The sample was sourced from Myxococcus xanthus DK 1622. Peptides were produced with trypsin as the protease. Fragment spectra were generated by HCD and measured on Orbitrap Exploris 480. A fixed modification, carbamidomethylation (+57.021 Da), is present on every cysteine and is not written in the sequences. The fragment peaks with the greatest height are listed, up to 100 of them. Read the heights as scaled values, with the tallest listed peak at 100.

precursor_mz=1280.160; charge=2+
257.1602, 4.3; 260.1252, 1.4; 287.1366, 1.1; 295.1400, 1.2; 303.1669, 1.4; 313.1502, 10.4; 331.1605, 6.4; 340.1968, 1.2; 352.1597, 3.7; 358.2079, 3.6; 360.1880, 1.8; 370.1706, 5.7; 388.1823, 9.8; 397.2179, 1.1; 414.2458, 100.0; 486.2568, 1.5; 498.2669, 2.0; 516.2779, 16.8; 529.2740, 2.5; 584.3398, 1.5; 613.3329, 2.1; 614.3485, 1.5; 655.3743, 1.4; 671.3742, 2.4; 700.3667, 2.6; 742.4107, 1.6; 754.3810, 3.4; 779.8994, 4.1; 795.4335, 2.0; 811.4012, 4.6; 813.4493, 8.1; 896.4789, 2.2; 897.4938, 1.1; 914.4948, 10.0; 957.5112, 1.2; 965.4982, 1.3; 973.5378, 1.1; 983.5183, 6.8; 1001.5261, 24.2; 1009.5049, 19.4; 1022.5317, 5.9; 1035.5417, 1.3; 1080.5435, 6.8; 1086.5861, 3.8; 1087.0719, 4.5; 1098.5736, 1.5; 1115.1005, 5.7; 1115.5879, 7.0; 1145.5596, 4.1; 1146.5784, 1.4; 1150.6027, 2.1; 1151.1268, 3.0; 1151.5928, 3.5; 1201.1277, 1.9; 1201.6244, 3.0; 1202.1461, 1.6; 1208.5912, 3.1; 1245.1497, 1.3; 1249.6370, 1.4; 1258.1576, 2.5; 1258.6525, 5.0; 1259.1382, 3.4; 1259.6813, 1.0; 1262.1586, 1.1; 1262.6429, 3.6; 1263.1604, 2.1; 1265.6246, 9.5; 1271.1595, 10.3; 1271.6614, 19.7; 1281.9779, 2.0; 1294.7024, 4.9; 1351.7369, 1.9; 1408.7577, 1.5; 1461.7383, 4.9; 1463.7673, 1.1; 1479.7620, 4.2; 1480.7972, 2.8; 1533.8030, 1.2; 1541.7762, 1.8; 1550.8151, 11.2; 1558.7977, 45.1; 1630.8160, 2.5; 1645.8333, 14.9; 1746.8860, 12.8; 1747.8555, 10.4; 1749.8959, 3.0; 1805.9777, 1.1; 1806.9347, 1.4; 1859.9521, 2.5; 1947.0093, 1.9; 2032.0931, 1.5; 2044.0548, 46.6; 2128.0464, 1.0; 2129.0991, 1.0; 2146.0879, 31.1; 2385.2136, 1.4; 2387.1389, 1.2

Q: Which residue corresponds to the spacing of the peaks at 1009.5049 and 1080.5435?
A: The residue matching the gap of 71.0386 is alanine (A), residue mass 71.0371.

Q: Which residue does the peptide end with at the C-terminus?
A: Arginine, symbol R.

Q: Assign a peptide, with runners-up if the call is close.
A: ASTAGKPSLTSPPVGGAAPTGPQDPAAR, probability 99%

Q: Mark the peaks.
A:
m/z 257.1602: internal-AGK
m/z 260.1252: b3
m/z 303.1669: a4
m/z 313.1502: b4-H2O
m/z 331.1605: b4
m/z 358.2079: internal-TAGK
m/z 360.1880: a5
m/z 370.1706: b5-H2O
m/z 388.1823: b5
m/z 397.2179: y4-NH3
m/z 414.2458: y4
m/z 486.2568: internal-PSLTS
m/z 498.2669: b6-H2O
m/z 516.2779: b6
m/z 529.2740: y5
m/z 613.3329: b7
m/z 700.3667: b8
m/z 754.3810: y7
m/z 779.8994: y17++
m/z 795.4335: b9-H2O
m/z 811.4012: y8
m/z 813.4493: b9
m/z 896.4789: b10-H2O
m/z 914.4948: b10
m/z 965.4982: y21-NH3++
m/z 973.5378: a11
m/z 983.5183: b11-H2O
m/z 1001.5261: b11
m/z 1009.5049: y10
m/z 1022.5317: y22++
m/z 1080.5435: y11
m/z 1086.5861: y23++
m/z 1098.5736: b12
m/z 1115.1005: y24++
m/z 1150.6027: y25++
m/z 1151.5928: y12
m/z 1201.1277: y26++
m/z 1201.6244: y26++ isotope
m/z 1208.5912: y13
m/z 1265.6246: y14
m/z 1271.1595: p-H2O++
m/z 1271.6614: p-NH3++
m/z 1294.7024: b14
m/z 1351.7369: b15
m/z 1408.7577: b16
m/z 1461.7383: y16
m/z 1479.7620: b17
m/z 1533.8030: b18-NH3
m/z 1541.7762: y17-NH3
m/z 1550.8151: b18
m/z 1558.7977: y17
m/z 1630.8160: b19-NH3
m/z 1645.8333: y18
m/z 1746.8860: y19
m/z 1859.9521: y20
m/z 1947.0093: y21
m/z 2044.0548: y22
m/z 2128.0464: b24-H2O
m/z 2146.0879: b24
m/z 2385.2136: b27

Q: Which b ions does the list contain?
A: b3, b4, b5, b6, b7, b8, b9, b10, b11, b12, b14, b15, b16, b17, b18, b24 and b27.

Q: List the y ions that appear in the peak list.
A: y4, y5, y7, y8, y10, y11, y12, y13, y14, y16, y17, y18, y19, y20, y21, y22, y23, y24, y25 and y26.

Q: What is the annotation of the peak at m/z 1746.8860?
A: The identity of the m/z 1746.8860 peak is y19: the last 19 residues (TSPPVGGAAPTGPQDPAAR), charge 1+.

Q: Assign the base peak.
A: The m/z 414.2458 peak is y4, meaning the last 4 residues (PAAR), charge 1+.